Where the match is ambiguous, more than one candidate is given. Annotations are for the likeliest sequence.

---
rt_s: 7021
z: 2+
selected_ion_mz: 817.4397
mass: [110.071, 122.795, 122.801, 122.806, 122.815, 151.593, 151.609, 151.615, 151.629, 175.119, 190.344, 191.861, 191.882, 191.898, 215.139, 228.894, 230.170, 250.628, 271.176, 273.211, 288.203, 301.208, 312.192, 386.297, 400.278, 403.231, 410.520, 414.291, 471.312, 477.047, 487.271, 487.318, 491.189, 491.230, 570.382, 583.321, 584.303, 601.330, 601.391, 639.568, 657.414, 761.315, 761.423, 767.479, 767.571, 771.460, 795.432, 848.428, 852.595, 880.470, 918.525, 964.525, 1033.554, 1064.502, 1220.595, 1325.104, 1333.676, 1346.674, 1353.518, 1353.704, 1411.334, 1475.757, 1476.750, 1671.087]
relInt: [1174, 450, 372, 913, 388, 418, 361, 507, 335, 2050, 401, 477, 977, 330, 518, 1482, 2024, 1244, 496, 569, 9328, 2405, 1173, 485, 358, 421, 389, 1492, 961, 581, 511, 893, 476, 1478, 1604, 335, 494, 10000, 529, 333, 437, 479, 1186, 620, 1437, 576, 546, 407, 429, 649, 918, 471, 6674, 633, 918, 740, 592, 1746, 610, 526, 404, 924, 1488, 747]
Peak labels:
| m/z | ion |
|---|---|
| 175.119 | y1 |
| 288.203 | y2 |
| 403.231 | y3 |
| 601.330 | y5 |
| 1064.502 | y9 |
| 1220.595 | y11 |
| 1333.676 | y12 |
| 301.208 | b1 |
| 414.291 | b2 |
| 471.312 | b3 |
| 570.382 | b4 |
| 657.414 | b5 |
| 771.460 | b6 |
| 918.525 | b7 |
| 1033.554 | b8 |
| 1346.674 | b11 |
| 271.176 | y2-NH3 |
| 583.321 | y5-H2O |
| 584.303 | y5-NH3 |
| 273.211 | a1 |
| 386.297 | a2 |
| 230.170 | intact tag |
ID: (+229.16)-AIGVSNFDPTDLR 99%
Modifications: a TMT 6/10/11-plex tag on the N-terminus; Monoisotopic mass: 1632.8674 Da; Cleavages seen: 11 of 12; Protein: Aldo/keto reductase (E6L36_12240, A0A508YUT5); Taxon: Lacticaseibacillus rhamnosus; Measured neutral mass: 1632.865 Da

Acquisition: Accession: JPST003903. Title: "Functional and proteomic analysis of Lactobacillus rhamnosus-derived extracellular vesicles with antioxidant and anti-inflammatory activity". The material is from Lacticaseibacillus rhamnosus. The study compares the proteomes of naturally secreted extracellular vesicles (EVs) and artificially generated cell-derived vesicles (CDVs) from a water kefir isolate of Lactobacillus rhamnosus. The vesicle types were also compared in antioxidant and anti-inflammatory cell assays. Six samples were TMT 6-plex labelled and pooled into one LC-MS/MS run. The digest was prepared with trypsin. Fragmented by HCD.